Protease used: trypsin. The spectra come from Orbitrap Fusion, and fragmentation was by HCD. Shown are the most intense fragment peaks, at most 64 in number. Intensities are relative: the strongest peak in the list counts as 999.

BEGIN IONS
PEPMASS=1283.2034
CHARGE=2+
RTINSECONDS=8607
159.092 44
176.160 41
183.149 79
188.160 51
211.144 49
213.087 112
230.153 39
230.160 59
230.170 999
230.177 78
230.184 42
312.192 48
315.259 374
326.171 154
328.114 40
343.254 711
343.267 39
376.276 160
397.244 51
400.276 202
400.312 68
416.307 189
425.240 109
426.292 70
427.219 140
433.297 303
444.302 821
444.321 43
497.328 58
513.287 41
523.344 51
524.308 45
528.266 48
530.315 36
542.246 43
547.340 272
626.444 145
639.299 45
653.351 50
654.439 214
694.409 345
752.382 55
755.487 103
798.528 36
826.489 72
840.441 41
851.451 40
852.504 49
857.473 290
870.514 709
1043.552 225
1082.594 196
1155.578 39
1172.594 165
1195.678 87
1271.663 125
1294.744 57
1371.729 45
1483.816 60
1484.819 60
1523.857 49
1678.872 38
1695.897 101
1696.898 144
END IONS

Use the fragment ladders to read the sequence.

Neutral precursor mass: 2564.392 Da, from m/z 1283.2034 at charge 2+.

y ions, from the C-terminus, starting at water plus a proton (19.018):
y1 376.276: +357.258 = K(+229.16)
y2 433.297: +57.021 = G
y3 547.340: +114.043 = N
y4 694.409: +147.069 = F
y5 857.473: +163.064 = Y
y6 1043.552: +186.079 = W
y7 1172.594: +129.042 = E
y8 1271.663: +99.069 = V
y10 1483.816: +212.153 = a gap (could be L/I + V, in either order)
y12 1695.897: +212.081 = a gap (could be D + P, in either order)
What is left from the last y ion to MH+: 869.50 = an open gap

We read the b series from the N-terminus, starting from a proton (1.007):
b1 343.254: +342.247 = L/I with the terminal +229.16
b2 444.302: +101.048 = T
b4 654.439: +210.137 = a gap (could be L/I + P, in either order)
b5 755.487: +101.048 = T
b6 870.514: +115.027 = D
b8 1082.594: +212.080 = a gap (could be D + P, in either order)
b9 1195.678: +113.084 = L/I
b10 1294.744: +99.066 = V

Combined: (tmt)-LT[210.137 Da]TD[212.080 Da]LVVEWYFNGK(tmt). These steps give only the mass of each gap. L stands for leucine or isoleucine, which have the same mass.

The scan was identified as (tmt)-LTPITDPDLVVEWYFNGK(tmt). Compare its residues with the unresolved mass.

210.137 = PI (calculated 210.137)
212.080 = PD (calculated 212.080)
The peptide's calculated mass is 2564.393 Da.

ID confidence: 99%
Explained peaks:
* 159.092 = immonium W
* 183.149 = int(PI-CO)
* 211.144 = int(PI)
* 213.087 = int(DP)
* 230.170 = intact tag
* 312.192 = int(TPI)
* 315.259 = a1
* 326.171 = int(PDL)
* 328.114 = int(DPD)
* 343.254 = b1
* 376.276 = y1
* 416.307 = a2
* 425.240 = int(PDLV)
* 426.292 = b2-H2O
* 427.219 = int(PITD)
* 433.297 = y2
* 444.302 = b2
* 523.344 = b3-H2O
* 524.308 = int(PDLVV)
* 530.315 = y3-NH3
* 547.340 = y3
* 626.444 = a4
* 639.299 = int(PITDPD)
* 653.351 = int(PDLVVE)
* 654.439 = b4
* 694.409 = y4
* 755.487 = b5
* 840.441 = y5-NH3
* 852.504 = b6-H2O
* 857.473 = y5
* 870.514 = b6
* 1043.552 = y6
* 1082.594 = b8
* 1155.578 = y7-NH3
* 1172.594 = y7
* 1195.678 = b9
* 1271.663 = y8
* 1294.744 = b10
* 1483.816 = y10
* 1484.819 = y10 13C
* 1678.872 = y12-NH3
* 1695.897 = y12
* 1696.898 = y12 13C